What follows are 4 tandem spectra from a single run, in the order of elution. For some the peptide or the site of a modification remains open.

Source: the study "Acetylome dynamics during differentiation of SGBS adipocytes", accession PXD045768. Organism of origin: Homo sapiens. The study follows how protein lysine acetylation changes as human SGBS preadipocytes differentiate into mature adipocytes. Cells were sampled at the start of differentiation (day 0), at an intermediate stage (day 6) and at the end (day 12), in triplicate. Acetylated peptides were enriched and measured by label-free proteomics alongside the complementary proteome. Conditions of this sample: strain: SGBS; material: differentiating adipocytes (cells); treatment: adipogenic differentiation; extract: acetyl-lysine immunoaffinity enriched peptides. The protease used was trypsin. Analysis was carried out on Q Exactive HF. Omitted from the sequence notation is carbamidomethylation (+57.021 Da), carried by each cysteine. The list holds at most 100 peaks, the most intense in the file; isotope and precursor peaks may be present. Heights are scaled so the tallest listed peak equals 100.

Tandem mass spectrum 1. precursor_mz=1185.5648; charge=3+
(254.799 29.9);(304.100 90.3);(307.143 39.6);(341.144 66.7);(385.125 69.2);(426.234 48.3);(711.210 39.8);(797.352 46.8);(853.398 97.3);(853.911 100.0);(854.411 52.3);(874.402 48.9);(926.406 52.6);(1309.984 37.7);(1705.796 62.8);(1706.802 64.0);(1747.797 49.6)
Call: SHCIAEVEK(ac)DAIPENLPPLTADFAEDKDVCK via the M+1 peak
ID confidence: about even
Runners-up: SHCIAEVEK(ac)DAIPEN(deam)LPPLTADFAEDKDVCK - less likely
Explained peaks, assuming the first: y2 +CK 307.143, y15 1705.796, y15++ 853.398, b3 +SHC 385.125, b7 797.352, b8 +E 926.406, int. PEN 341.144, y15 M+1 1706.802

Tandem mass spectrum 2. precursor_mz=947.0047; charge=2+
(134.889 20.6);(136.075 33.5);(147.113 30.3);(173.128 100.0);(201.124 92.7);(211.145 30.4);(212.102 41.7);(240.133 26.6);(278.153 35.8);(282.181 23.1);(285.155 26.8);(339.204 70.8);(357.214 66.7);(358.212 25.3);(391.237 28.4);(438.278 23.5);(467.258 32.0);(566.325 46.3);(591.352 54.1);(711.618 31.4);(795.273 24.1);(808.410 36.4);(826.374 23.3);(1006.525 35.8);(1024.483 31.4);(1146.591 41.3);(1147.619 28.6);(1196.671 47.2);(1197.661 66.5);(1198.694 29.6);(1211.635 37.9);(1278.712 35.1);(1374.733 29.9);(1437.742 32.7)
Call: TVVGVGAVGM(ox)ACAISILMK
ID confidence: highly likely
Runners-up: none
Mods: oxidation on M10
Molecular formula: C81H145N21O24S3
Share of listed intensity explained: 43%
Protein: L-lactate dehydrogenase A chain (LDHA, P00338)
Specificity: one end was not made by the enzyme
Explained peaks: y1 +K 147.113, y2 +M 278.153, y3 +L 391.237, y5 +SI 591.352, b2 +TV 201.124, b4 +VG 357.214, b3-H2O 282.181, b4-H2O 339.204, b7-H2O 566.325, a2 173.128, int. GVGA 285.155

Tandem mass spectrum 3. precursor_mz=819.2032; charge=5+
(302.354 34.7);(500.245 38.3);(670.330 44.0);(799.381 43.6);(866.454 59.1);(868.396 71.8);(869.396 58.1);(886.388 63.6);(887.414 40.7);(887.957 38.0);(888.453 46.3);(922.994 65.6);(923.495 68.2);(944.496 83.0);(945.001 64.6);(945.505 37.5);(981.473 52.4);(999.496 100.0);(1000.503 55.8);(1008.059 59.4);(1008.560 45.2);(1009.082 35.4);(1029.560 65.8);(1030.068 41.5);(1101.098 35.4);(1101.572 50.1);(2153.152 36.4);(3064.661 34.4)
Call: FAHTNVESLVNEYDDNGEGIILFRPSHLTNK(carb)FEDK
ID confidence: less likely
Runners-up: none
Explained peaks: y14++ 887.957, y15++ +I 944.496, y17++ +GI 1029.560, b6 670.330, b7 +E 799.381, b8 +S 886.388, b9 +L 999.496, b9++ 500.245, b8-H2O 868.396, b9-H2O 981.473, b8-H2O M+1 869.396, y14++ M+1 888.453, y15++ M+1 945.001, y15++ M+2 945.505, b9 M+1 1000.503, y17++ M+1 1030.068

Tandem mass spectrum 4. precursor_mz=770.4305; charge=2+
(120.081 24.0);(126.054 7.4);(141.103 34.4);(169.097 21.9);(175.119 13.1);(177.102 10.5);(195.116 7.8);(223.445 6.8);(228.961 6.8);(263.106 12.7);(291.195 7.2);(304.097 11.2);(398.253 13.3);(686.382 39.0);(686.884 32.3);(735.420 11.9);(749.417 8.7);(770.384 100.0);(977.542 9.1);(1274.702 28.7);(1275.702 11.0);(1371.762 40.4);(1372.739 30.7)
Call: APPPSIDLTNFLVR
ID confidence: highly likely
Runners-up: none
Mods: none
Molecular formula: C71H114N18O20
Share of listed intensity explained: 54%
Protein: Fibronectin (FN1, P02751)
Specificity: one end was not made by the enzyme
Explained peaks: y1 +R 175.119, y6 749.417, y8 +DL 977.542, y11 +PSI 1274.702, y12 +P 1371.762, y12++ 686.382, b2 +AP 169.097, a2 141.103, imm(F) 120.081, y12++ M+1 686.884, y11 M+1 1275.702